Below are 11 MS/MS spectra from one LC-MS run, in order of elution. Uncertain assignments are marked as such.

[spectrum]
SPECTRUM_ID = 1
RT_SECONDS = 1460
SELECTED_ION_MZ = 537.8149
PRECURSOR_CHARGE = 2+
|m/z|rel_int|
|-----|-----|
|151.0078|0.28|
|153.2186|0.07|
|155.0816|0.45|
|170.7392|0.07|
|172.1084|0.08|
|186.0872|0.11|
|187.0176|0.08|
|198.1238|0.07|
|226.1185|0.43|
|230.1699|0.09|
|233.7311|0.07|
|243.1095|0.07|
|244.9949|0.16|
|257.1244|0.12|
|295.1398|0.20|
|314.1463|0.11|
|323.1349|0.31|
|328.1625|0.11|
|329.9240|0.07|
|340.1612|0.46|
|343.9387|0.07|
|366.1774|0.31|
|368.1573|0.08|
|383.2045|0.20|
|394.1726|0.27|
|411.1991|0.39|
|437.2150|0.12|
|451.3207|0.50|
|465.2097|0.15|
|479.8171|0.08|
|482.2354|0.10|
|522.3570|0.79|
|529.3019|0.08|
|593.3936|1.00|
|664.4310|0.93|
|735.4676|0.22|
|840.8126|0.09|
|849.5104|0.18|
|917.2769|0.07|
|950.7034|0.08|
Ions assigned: nothing assigned
Match: unassigned

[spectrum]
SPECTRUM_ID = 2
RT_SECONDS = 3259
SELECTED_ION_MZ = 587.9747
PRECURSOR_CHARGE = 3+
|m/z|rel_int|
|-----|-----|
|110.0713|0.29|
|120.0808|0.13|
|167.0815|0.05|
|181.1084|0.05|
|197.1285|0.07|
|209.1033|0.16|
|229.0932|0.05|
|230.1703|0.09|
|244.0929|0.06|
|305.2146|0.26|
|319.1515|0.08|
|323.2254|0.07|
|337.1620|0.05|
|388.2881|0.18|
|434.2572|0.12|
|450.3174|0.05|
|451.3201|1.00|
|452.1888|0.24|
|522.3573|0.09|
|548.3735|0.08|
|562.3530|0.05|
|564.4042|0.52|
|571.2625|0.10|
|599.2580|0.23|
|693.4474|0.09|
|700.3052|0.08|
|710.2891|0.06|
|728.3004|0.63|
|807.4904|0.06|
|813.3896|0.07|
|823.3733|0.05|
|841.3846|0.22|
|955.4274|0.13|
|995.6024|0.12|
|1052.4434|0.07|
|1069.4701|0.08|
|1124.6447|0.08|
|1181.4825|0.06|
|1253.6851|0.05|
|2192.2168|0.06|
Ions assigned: nothing assigned
Match: no reliable match

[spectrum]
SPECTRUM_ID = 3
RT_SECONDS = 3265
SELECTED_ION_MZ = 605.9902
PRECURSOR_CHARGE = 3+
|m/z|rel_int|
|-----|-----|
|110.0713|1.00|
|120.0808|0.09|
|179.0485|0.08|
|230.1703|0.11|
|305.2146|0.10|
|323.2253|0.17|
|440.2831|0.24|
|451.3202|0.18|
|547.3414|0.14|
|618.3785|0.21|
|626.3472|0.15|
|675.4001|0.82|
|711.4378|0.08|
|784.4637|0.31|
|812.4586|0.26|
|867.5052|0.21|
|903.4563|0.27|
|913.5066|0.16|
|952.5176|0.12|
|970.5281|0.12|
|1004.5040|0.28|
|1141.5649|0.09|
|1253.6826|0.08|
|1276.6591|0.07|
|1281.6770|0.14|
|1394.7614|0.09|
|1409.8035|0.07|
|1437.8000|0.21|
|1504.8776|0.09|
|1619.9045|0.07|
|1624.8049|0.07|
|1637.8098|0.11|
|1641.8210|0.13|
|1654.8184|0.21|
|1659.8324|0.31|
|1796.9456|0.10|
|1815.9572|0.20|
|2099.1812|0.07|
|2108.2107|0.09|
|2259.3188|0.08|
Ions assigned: nothing assigned
Match: unknown

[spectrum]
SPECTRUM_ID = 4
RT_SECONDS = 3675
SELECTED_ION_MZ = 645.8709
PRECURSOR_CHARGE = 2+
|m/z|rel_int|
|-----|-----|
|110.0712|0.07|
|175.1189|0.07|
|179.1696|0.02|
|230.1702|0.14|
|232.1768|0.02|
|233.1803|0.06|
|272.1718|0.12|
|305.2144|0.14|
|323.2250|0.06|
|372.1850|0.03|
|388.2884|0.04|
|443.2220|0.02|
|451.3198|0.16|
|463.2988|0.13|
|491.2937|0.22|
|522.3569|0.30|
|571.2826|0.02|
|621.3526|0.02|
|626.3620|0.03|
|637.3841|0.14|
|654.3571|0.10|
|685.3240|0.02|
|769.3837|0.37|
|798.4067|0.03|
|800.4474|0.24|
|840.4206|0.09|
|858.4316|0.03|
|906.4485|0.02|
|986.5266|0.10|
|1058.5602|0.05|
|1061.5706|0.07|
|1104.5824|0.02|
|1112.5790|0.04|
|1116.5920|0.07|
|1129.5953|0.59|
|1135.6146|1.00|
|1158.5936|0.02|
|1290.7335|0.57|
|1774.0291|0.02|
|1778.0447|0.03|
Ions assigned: nothing assigned
Match: no peptide assigned

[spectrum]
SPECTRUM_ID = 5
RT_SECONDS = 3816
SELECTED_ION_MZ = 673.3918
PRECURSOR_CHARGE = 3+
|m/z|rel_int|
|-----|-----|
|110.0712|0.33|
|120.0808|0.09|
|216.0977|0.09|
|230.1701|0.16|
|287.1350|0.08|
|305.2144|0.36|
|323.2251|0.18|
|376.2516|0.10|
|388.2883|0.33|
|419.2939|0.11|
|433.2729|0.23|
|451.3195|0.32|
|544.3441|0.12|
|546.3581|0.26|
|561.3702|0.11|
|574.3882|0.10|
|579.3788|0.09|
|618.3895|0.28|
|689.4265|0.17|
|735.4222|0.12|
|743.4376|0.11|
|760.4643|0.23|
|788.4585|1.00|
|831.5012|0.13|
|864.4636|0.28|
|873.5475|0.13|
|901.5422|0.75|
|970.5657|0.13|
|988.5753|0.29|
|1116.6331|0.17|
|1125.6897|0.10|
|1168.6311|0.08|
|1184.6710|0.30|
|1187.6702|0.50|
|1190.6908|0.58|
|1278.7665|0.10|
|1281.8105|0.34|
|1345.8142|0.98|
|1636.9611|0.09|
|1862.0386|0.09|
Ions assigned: nothing assigned
Match: no reliable match

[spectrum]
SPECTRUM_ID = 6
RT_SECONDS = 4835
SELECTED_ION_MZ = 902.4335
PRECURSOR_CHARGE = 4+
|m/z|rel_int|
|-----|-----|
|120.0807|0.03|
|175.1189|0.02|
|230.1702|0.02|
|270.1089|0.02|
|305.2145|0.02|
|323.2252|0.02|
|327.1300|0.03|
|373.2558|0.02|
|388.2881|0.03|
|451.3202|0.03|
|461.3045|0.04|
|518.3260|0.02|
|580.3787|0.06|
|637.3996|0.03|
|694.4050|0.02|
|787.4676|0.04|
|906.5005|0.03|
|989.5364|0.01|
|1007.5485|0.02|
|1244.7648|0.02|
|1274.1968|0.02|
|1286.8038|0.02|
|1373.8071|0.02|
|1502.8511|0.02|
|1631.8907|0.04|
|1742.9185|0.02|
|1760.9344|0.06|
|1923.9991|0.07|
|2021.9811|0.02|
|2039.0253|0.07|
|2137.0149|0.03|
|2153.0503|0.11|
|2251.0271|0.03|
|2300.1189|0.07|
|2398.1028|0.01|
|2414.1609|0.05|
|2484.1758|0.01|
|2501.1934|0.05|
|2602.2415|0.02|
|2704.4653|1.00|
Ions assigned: nothing assigned
Match: no peptide assigned

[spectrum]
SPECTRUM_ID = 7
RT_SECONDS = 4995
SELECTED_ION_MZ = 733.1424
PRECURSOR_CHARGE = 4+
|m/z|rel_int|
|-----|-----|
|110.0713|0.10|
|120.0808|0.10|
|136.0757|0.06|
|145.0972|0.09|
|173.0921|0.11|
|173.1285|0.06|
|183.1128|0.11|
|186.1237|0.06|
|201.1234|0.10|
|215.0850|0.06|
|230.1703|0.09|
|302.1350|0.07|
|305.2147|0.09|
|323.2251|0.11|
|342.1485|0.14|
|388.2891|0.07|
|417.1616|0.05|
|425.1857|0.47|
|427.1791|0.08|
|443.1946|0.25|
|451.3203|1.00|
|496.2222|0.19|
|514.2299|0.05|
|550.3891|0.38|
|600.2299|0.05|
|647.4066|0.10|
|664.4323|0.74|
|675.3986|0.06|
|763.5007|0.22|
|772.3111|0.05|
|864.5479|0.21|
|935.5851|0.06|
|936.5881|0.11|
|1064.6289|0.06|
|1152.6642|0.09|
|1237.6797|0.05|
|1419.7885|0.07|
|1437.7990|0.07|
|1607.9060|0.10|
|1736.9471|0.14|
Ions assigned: nothing assigned
Match: no reliable match

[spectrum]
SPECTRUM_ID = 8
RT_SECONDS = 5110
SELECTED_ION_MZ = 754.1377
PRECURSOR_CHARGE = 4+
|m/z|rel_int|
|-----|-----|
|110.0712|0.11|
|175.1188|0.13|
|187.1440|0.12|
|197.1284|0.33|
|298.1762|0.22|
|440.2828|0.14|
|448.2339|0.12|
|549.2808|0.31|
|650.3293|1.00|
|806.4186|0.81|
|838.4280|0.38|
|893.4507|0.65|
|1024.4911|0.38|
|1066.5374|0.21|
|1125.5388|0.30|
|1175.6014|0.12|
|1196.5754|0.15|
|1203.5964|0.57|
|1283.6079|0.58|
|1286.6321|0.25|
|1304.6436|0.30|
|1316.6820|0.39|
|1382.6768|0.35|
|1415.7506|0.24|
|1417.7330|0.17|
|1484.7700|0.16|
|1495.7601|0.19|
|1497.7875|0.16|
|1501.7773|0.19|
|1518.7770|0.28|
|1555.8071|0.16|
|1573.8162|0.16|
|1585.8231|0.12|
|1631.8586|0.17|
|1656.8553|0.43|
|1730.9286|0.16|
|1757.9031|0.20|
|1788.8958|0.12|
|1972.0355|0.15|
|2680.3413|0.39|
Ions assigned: nothing assigned
Match: no confident match

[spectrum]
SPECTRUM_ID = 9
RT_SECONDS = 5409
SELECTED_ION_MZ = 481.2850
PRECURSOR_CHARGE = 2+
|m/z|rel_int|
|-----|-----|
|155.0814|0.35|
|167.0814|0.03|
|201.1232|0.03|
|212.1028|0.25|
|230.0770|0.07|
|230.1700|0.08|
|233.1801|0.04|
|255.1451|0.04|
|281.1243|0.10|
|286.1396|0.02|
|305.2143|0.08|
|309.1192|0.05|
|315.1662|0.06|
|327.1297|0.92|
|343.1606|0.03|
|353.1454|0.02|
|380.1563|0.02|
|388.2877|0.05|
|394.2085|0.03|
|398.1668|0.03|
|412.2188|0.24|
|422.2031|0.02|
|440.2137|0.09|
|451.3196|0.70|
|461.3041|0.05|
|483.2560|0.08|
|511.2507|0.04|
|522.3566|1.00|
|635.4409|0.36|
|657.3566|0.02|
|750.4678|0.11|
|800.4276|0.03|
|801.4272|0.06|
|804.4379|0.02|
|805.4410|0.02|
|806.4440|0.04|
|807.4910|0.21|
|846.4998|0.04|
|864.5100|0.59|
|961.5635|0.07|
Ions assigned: nothing assigned
Match: no peptide assigned

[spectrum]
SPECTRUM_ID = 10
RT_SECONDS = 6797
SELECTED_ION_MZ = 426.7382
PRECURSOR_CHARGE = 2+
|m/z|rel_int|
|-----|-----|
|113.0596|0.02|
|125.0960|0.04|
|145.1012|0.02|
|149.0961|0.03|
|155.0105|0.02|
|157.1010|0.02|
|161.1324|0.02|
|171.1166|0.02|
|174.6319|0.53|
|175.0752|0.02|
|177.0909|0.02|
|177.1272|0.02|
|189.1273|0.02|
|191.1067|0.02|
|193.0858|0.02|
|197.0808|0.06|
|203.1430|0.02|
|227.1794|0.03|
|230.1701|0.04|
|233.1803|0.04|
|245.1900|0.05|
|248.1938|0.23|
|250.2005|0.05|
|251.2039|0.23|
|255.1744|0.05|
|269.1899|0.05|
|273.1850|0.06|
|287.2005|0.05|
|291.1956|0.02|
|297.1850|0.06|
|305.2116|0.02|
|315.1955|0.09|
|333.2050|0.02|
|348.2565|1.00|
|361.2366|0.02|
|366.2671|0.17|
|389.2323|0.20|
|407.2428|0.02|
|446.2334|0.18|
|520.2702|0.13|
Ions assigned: nothing assigned
Match: not identified

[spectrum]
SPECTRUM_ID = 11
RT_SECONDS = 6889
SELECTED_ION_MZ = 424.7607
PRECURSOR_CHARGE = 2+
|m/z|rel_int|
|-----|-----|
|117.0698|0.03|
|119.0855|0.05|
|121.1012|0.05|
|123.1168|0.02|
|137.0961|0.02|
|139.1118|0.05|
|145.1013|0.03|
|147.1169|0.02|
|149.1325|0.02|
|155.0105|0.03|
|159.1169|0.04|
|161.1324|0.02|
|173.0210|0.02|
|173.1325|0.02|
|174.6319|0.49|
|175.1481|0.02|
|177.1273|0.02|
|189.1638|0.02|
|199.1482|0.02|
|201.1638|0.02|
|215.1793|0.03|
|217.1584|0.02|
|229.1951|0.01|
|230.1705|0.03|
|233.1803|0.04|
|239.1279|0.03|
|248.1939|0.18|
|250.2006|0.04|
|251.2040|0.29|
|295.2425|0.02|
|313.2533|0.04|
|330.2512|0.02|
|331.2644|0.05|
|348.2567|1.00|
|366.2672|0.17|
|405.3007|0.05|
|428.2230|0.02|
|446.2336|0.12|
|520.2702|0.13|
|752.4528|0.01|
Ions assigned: nothing assigned
Match: not identified

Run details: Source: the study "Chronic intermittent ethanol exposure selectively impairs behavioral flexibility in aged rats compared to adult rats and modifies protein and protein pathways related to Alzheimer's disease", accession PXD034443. The sample analysed here came from Rattus norvegicus. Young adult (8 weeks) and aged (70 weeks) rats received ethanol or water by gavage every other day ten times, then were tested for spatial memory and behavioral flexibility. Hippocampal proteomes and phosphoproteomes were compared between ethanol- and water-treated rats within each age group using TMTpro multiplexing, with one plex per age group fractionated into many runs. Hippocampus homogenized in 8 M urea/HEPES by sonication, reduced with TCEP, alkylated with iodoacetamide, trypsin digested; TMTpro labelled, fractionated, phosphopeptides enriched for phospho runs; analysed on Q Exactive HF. Conditions of this sample: material: hippocampus; time: young adult (8 weeks old at start); tmt mix: ethanol gavage and water gavage rats; fraction: 9. Proteolytic enzyme: trypsin. Analysis was carried out on Q Exactive HF.